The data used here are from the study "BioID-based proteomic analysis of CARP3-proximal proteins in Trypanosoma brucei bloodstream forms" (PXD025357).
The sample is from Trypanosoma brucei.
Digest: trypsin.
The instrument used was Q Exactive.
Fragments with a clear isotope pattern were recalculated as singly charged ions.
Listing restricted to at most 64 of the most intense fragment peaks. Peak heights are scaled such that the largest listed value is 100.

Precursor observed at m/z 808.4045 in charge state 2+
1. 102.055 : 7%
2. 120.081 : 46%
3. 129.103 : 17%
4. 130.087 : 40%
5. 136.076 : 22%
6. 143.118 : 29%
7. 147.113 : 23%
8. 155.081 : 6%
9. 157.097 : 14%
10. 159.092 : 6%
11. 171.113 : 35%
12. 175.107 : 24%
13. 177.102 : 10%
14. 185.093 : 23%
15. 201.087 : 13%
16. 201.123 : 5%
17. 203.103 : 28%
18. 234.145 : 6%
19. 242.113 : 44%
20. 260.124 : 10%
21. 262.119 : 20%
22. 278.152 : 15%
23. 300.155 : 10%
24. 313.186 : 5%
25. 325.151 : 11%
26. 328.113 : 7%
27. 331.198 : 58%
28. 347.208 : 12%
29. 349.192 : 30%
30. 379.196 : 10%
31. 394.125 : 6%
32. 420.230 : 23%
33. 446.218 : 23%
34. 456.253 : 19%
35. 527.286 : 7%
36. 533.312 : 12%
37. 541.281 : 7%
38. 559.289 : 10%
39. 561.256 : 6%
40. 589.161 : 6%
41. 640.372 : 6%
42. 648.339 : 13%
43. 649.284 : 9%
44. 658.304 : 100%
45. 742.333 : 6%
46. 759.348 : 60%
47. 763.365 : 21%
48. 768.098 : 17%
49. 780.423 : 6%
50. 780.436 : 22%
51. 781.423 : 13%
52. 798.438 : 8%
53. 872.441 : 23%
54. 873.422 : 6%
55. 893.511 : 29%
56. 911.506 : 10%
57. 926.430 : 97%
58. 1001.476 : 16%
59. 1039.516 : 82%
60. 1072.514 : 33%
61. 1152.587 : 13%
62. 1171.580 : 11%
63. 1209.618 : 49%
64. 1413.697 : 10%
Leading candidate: TTGFGLIYDDLAAMK (prob. 99%)
Monoisotopic mass: 1614.7963 Da
Share of listed intensity explained: 55%
Cleavages seen: 13 of 14
Protein: 40S ribosomal protein S24 (Tb10.6k15.3340, Q38AM9)
Assigned peaks:
120.081  imm(F)
129.103  y1-H2O
130.087  y1-NH3
136.076  imm(Y)
143.118  int(GL-CO)
147.113  y1
171.113  int(GL)
175.107  a2
185.093  b2-H2O
203.103  b2
242.113  b3-H2O
260.124  b3
262.119  int(GFG)
278.152  y2
300.155  int(DLA)
349.192  y3
394.125  int(YDD)
420.230  y4
533.312  y5
559.289  b6-H2O
648.339  y6
763.365  y7
926.430  y8
1039.516  y9
1152.587  y10
1209.618  y11
1413.697  y13